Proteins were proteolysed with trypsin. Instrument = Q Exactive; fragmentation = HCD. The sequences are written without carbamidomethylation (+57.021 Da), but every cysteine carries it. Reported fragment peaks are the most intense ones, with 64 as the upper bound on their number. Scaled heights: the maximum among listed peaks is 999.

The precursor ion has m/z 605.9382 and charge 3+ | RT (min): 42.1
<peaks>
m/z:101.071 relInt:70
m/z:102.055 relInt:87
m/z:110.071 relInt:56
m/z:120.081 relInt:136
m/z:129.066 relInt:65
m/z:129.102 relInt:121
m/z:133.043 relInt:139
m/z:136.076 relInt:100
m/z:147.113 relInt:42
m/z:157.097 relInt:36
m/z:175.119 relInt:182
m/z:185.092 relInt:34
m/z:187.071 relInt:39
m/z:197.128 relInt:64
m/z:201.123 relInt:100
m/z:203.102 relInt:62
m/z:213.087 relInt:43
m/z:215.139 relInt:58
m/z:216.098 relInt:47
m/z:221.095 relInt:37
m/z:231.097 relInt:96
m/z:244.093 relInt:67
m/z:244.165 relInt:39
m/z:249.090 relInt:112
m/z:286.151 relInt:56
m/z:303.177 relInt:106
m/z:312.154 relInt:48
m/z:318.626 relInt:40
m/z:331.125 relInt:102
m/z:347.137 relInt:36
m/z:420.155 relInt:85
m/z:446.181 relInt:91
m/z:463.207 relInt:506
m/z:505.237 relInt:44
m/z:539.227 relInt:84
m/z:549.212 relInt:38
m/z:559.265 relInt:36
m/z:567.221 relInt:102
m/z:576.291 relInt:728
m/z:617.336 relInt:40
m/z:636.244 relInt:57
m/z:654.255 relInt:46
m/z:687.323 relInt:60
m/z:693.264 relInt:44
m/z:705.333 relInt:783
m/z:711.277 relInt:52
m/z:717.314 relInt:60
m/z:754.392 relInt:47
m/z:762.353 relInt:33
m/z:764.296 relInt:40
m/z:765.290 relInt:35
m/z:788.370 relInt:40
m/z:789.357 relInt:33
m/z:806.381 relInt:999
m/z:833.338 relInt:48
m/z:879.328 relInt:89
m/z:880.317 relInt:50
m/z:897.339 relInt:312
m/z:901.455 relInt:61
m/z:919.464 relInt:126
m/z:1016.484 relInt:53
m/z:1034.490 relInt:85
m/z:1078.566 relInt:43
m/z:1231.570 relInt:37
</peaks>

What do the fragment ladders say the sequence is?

The precursor at m/z 605.9382 with charge 3+ has a neutral mass of 1814.793 Da.

Starting from water plus a proton (19.018), the y series reads from the C-terminus:
y1 175.119: +156.101 = R
y2 303.177: +128.058 = Q
y3 463.207: +160.030 = C(+57.02)
y4 576.291: +113.084 = L/I
y5 705.333: +129.042 = E
y6 806.381: +101.048 = T
y7 919.464: +113.083 = L/I
y8 1034.490: +115.026 = D
The last y ion falls 781.31 short of MH+, which corresponds to an open gap

b series, N-terminal residue first, counted from a proton (1.007):
b2 249.090: +248.083 = a mass that would fit M(+15.99) + T
b4 420.155: +171.065 = a mass that would fit G + N
b5 567.221: +147.066 = F
b6 654.255: +87.034 = S
b7 711.277: +57.022 = G
b ion 897.339: +186.062 = a mass that would fit W, or A + D, or E + G

Joining the ladders at b 711.277 and y 1034.490: 71.04 = A

From these steps alone: [248.083 Da][171.065 Da]FSGADLTELCQR. L = Leu or Ile.

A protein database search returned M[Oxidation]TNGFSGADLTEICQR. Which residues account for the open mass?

The gap of 248.083 is M[Oxidation]T, calculated 248.083.
The gap of 171.065 is NG, calculated 171.064.
Peptide mass: 1814.793 Da (calculated).

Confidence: 0.99
Fragment assignments: imm. Q = 101.07 | imm. E = 102.06 | imm. F = 120.08 | internal-GA = 129.07 | imm. C(cam) = 133.04 | y1+ = 175.12 | b2-CH4SO+ = 185.09 | internal-AD = 187.07 | internal-LT-H2O = 197.13 | internal-TE-CO = 203.10 | internal-TE-H2O = 213.09 | internal-LT = 215.14 | internal-TN = 216.10 | a2+ = 221.10 | internal-TE = 231.10 | internal-GAD = 244.09 | b2+ = 249.09 | y2-NH3+ = 286.15 | y2+ = 303.18 | internal-SGAD = 331.13 | b4+ = 420.16 | y3-NH3+ = 446.18 | y3+ = 463.21 | a5+ = 539.23 | b5-H2O+ = 549.21 | y4-NH3+ = 559.27 | b5+ = 567.22 | y4+ = 576.29 | b6-H2O+ = 636.24 | b6+ = 654.26 | y5-H2O+ = 687.32 | b7-H2O+ = 693.26 | y5+ = 705.33 | b7+ = 711.28 | b8-H2O+ = 764.30 | b8-NH3+ = 765.29 | y6-H2O+ = 788.37 | y6-NH3+ = 789.36 | y6+ = 806.38 | b9-CH4SO+ = 833.34 | b9-H2O+ = 879.33 | b9-NH3+ = 880.32 | b9+ = 897.34 | y7-H2O+ = 901.46 | y7+ = 919.46 | y8-H2O+ = 1016.48 | y8+ = 1034.49 | y11-H2O+ = 1231.57